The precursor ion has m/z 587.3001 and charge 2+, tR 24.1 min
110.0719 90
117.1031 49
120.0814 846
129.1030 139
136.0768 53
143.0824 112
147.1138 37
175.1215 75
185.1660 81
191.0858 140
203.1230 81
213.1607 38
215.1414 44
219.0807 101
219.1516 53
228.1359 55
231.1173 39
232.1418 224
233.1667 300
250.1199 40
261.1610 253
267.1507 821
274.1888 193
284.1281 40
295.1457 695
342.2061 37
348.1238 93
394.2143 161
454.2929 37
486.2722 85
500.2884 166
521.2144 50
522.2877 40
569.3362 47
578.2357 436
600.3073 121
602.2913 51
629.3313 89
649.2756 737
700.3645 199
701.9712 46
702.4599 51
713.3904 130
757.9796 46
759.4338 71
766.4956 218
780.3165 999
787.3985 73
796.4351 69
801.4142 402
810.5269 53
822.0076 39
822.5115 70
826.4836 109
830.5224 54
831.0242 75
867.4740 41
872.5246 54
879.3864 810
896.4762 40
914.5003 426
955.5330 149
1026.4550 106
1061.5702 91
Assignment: SMELLNPDVR
Reliability: 90%
Mods: none; Formula: C49H84N14O17S; Calculated mass: 1172.5860 Da; Precursor error: -0.3 ppm; Cleavages seen: 7 of 9; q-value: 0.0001; Source protein: Glucose-1-phosphate adenylyltransferase (DEACI_0809, A0A8S0WHL3); Neutral mass: 1172.586 Da
Annotated peaks:
110.0719 90 none
117.1031 49 none
120.0814 846 none
129.1030 139 none
136.0768 53 none
143.0824 112 none
147.1138 37 none
175.1215 75 y1
185.1660 81 none
191.0858 140 a2
203.1230 81 none
213.1607 38 none
215.1414 44 none
219.0807 101 b2
219.1516 53 none
228.1359 55 none
231.1173 39 none
232.1418 224 none
233.1667 300 none
250.1199 40 none
261.1610 253 none
267.1507 821 none
274.1888 193 y2
284.1281 40 none
295.1457 695 none
342.2061 37 none
348.1238 93 b3
394.2143 161 none
454.2929 37 none
486.2722 85 y4
500.2884 166 none
521.2144 50 none
522.2877 40 none
569.3362 47 none
578.2357 436 none
600.3073 121 y5
602.2913 51 none
629.3313 89 none
649.2756 737 none
700.3645 199 none
701.9712 46 none
702.4599 51 none
713.3904 130 y6
757.9796 46 none
759.4338 71 none
766.4956 218 none
780.3165 999 none
787.3985 73 none
796.4351 69 none
801.4142 402 none
810.5269 53 none
822.0076 39 none
822.5115 70 none
826.4836 109 y7
830.5224 54 none
831.0242 75 none
867.4740 41 none
872.5246 54 none
879.3864 810 none
896.4762 40 none
914.5003 426 none
955.5330 149 y8
1026.4550 106 none
1061.5702 91 none
Likely co-fragmented peptide: IFLTAEPEVR (2+, m/z 587.83): b2 261.1610; y4 500.2884; y5 629.3313; y6 700.3645; y7 801.4142; y8 914.5003; y9 1061.5702

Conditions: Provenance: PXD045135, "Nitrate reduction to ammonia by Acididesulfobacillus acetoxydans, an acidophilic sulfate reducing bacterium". Organism: Acididesulfobacillus acetoxydans. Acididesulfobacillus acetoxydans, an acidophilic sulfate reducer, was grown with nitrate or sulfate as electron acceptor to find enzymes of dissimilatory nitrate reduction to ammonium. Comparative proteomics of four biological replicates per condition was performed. Experimental condition: strain: DSM 29876; material: cells; medium: anoxic basal medium with glycerol and yeast extract; time: mid-exponential phase; treatment: nitrate as electron acceptor (20 mM nitrate). Protease: trypsin. The peptide ions were fragmented by HCD; the mass spectrometer was Orbitrap Exploris 480.